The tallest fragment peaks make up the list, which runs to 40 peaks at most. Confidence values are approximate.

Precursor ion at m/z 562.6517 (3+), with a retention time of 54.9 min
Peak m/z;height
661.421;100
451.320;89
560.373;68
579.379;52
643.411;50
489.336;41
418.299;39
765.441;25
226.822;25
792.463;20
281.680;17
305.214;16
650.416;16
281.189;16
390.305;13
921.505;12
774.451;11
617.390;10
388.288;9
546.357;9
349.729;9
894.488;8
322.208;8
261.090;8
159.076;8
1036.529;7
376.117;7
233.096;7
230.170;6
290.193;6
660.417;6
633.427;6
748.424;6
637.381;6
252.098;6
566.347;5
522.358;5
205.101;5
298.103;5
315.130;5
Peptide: (+304.21)-IAATMEN(+0.98)AQK(+304.21), 99%
Mass error: +1.0 ppm
Backbone bonds with an ion: 9 of 9
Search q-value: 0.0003
Precursor neutral mass: 1684.933 Da
Order not fixed by the main ion series: none
Assigned peaks: y1 451.320 | y2 579.379 | y2++ 290.193 | y3 650.416 | y4 765.441 | y5 894.488 | b1 418.299 | b2 489.336 | b3 560.373 | b4 661.421 | b5 792.463 | b6 921.505 | b7 1036.529 | y2-NH3++ 281.680 | y4-NH3 748.424 | b4-H2O 643.411 | b5-H2O 774.451 | a1 390.305 | a4 633.427 | int(TM-CO) 205.101 | int(TM) 233.096 | int(ME) 261.090 | int(N(+0.98)AQ) 315.130 | int(MEN(+0.98)) 376.117 | intact tag 305.214

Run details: Proteins were cut into peptides with trypsin. The experiment used Orbitrap Fusion Lumos as its mass spectrometer.